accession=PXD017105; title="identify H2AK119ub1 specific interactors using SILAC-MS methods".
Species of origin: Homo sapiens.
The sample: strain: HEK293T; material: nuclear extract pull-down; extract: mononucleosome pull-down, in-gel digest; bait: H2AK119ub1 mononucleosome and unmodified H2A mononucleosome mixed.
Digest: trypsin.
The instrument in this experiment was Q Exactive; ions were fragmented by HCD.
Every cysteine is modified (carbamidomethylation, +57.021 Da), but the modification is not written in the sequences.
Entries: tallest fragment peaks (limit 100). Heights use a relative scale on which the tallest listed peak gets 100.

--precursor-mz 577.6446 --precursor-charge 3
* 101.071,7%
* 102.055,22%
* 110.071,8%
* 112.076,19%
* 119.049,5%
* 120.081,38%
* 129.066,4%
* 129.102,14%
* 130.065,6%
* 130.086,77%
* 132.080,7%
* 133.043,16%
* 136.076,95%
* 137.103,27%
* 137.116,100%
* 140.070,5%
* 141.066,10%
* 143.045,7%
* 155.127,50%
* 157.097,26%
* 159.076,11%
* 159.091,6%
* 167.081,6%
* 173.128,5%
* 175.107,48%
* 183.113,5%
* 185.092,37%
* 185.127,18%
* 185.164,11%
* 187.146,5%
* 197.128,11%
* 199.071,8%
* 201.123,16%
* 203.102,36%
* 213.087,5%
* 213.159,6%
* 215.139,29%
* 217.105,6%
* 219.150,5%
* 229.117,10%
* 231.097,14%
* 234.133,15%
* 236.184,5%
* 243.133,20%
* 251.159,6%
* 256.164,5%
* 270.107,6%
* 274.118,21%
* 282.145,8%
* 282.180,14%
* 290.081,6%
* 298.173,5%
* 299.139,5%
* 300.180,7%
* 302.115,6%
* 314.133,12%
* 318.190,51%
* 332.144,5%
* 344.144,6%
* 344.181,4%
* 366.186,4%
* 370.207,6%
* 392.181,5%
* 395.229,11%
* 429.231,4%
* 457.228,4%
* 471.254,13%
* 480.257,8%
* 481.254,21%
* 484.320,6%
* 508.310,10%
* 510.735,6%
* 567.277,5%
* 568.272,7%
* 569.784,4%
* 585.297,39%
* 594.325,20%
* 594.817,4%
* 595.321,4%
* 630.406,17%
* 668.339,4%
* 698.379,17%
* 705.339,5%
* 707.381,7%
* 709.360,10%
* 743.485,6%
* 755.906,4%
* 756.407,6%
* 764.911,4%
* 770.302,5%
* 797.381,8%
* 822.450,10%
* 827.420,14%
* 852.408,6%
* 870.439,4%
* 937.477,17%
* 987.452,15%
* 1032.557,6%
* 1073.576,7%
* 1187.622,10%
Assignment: TTELVNK(+8)DLDIYYK(+8) (high, 99%)
Mods: a heavy SILAC label on K7 and a heavy SILAC label on K14
Molecular formula: C66[13C]12H123N13[15N]4O26
Calculated mass: 1729.9109 Da
Matched intensity: 45%
Cleavages seen: 10 of 13
From protein: DNA repair protein RAD50 (RAD50, Q92878)
Protein positions: 1113-1126
Protein's organism: Homo sapiens
Residues whose order the peaks leave open: L4-V5, D10-I11
Ion assignments: [(155.127, "y1"), (318.190, "y2"), (481.254, "y3"), (709.360, "y5"), (822.450, "y6"), (937.477, "y7"), (1073.576, "y8"), (1187.622, "y9"), (594.325, "y9²⁺"), (764.911, "y12²⁺"), (203.102, "b2"), (332.144, "b3"), (707.381, "b12²⁺"), (137.116, "y1-H2O"), (300.180, "y2-H2O"), (755.906, "y12-H2O²⁺"), (756.407, "y12-NH3²⁺"), (185.092, "b2-H2O"), (314.133, "b3-H2O"), (698.379, "b12-H2O²⁺"), (175.107, "a2"), (344.144, "DLD internal"), (344.181, "TEL internal"), (366.186, "NK(+8)D internal"), (392.181, "DIY internal"), (457.228, "DLDI internal"), (480.257, "K(+8)DLD internal"), (102.055, "imm. E"), (136.076, "imm. Y")]